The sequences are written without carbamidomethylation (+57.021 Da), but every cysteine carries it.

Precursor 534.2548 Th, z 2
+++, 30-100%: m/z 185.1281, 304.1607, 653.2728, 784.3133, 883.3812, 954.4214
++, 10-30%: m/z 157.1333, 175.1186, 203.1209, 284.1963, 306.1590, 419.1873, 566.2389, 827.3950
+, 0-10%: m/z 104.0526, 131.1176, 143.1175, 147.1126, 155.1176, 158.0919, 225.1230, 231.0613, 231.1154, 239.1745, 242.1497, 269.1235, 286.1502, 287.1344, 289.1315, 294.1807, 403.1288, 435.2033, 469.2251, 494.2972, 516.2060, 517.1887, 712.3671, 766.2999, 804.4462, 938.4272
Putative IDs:
  LAVMSMEMR, very strong
Cleavages seen: 8 of 8 | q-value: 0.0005 | Observed mass: 1066.495 Da
Explained peaks:
y1 +R	175.1186
y2 +M	306.1590
y3 +E	435.2033
y4 +M	566.2389
y5 +S	653.2728
y6 +M	784.3133
y7 +V	883.3812
y8 +A	954.4214
b2 +LA	185.1281
b3 +V	284.1963
y1-NH3	158.0919
y2-NH3	289.1315
y6-H2O	766.2999
a2	157.1333
internal VM-CO	203.1209
internal VM	231.1154
M immonium	104.0526

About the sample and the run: The proteins were cleaved with trypsin. For these measurements the instrument was Orbitrap Fusion Lumos.